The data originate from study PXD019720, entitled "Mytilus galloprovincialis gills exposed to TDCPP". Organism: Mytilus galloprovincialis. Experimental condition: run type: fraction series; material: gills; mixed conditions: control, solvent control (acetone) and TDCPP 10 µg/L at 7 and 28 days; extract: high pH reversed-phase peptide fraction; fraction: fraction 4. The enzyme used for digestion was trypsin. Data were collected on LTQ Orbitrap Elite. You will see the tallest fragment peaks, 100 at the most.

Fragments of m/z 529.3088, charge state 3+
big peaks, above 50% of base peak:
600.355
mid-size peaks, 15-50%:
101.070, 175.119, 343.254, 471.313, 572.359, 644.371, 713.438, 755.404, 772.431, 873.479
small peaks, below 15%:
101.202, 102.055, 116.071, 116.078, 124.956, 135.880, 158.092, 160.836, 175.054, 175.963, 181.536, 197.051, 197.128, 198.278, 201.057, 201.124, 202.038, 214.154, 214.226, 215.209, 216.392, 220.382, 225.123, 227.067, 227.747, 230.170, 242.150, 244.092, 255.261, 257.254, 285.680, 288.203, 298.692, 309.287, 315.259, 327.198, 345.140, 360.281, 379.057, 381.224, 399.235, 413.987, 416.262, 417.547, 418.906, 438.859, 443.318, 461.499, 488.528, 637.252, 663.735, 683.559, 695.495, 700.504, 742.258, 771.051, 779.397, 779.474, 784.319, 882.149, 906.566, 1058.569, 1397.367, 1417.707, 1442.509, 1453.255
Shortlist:
1) [TMT6plex]-IQELTQDIQIR | 99%
Modified residues: a TMT 6/10/11-plex tag on the N-terminus
Precursor mass error: +0.5 ppm
Cleavages seen: 9 of 10
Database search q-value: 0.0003
Taxon: Mytilus galloprovincialis
Labelled peaks:
175.119: y1
288.203: y2
416.262: y3
644.371: y5
772.431: y6
873.479: y7
343.254: b1
471.313: b2
600.355: b3
713.438: b4
158.092: y1-NH3
399.235: y3-NH3
755.404: y6-NH3
315.259: a1
443.318: a2
572.359: a3
214.154: internal-IQ-CO
242.150: internal-IQ
244.092: internal-QD
345.140: internal-TQD
101.070: imm(Q)
102.055: imm(E)
230.170: cleaved tag